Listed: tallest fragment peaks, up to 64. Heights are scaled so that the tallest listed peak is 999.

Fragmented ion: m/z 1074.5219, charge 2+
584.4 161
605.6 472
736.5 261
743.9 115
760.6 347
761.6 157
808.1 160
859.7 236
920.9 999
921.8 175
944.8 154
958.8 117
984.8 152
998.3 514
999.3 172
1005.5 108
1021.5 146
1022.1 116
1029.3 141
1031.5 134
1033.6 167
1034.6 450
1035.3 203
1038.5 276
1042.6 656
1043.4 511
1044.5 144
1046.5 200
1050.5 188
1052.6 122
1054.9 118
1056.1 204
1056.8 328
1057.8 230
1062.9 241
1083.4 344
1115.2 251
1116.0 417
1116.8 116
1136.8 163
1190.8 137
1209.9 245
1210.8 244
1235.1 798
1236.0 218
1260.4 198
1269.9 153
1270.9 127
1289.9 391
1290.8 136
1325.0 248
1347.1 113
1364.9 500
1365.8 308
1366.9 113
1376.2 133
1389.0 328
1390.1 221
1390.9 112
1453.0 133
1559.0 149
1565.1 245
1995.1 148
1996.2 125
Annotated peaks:
b5 584.4
y7 760.6
y7 M+1 761.6
y8 859.7
b9 944.8
y9 958.8
b11 1190.8
b12 1289.9
b12 M+1 1290.8
b13 1389.0
b13 M+1 1390.1
b15 1559.0
y15 1565.1
Sequence: HFALDSSGEM[Oxidation]VVVGLQNSNK
How sure: 0.90
Alternative assignments: none close
Molecular formula: C91H146N26O32S
Theoretical neutral mass: 2147.0317 Da
Precursor mass error: -1.1 ppm
Backbone bonds with an ion: 6 of 19
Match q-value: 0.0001
Precursor neutral mass: 2147.029 Da
Residues the ladder does not order: H1-D5, S6-E9, M10-V11, G14-L15, Q16-K20

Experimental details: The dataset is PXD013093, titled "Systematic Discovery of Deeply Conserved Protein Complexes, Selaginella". Derived from Selaginella moellendorffii. Conditions of this sample: run type: fraction series; material: green tissue; extract: native protein extract, size exclusion chromatography; fraction: SEC fraction 26. Peptides were generated by digestion with trypsin. Analysis was carried out on Orbitrap Fusion Lumos. Fragment tolerance: 0.5 m/z.